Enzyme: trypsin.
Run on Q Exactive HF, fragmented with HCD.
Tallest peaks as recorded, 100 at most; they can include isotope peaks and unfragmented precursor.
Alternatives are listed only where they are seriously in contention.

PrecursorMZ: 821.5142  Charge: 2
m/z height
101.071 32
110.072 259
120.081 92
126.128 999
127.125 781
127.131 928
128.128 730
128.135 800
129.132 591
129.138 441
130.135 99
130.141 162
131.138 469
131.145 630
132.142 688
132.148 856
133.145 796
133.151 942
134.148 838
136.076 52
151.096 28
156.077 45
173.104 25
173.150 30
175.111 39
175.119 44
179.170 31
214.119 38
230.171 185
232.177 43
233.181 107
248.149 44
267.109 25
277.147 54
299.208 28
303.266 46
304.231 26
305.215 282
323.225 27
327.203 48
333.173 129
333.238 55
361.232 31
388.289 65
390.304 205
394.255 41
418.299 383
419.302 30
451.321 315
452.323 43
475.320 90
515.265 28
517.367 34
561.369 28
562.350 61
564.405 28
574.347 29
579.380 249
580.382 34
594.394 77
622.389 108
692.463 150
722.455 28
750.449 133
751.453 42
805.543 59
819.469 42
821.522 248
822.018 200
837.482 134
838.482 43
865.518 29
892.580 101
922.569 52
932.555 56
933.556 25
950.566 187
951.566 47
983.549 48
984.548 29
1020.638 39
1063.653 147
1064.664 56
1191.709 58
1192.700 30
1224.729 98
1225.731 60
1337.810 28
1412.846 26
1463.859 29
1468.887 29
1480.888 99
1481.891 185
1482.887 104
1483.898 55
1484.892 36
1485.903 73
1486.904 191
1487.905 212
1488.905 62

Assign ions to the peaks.
ion	m/z
y1	451.321
y2	579.380
y3	692.463
y4	805.543
y5	892.580
y6	1020.638
y8	1224.729
b1	418.299
b2	475.320
b3	622.389
b4	750.449
b5	837.482
b6	950.566
b7	1063.653
b8	1191.709
y2-H2O	561.369
y2-NH3	562.350
b5-H2O	819.469
b6-H2O	932.555
a1	390.304
a3	594.394
a4	722.455
a6	922.569
Imm-Q	101.071
Imm-F	120.081
cleaved tag	305.215
reporter ion	126.128
reporter ion	127.125
reporter ion	127.131
reporter ion	128.128
reporter ion	128.135
reporter ion	129.132
reporter ion	129.138
reporter ion	130.135
reporter ion	130.141
reporter ion	131.138
reporter ion	131.145
reporter ion	132.142
reporter ion	132.148
reporter ion	133.145
reporter ion	133.151
reporter ion	134.148
b1+i	419.302
y1+i	452.323
y2+i	580.382
b4+i	751.453
b5+i	838.482
b6-H2O+i	933.556
b6+i	951.566
b7+i	1064.664
y8+i	1225.731

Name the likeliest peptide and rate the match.
[TMTpro]-IGFQSLIQK[TMTpro]
How sure: 99%
Other possibilities: none close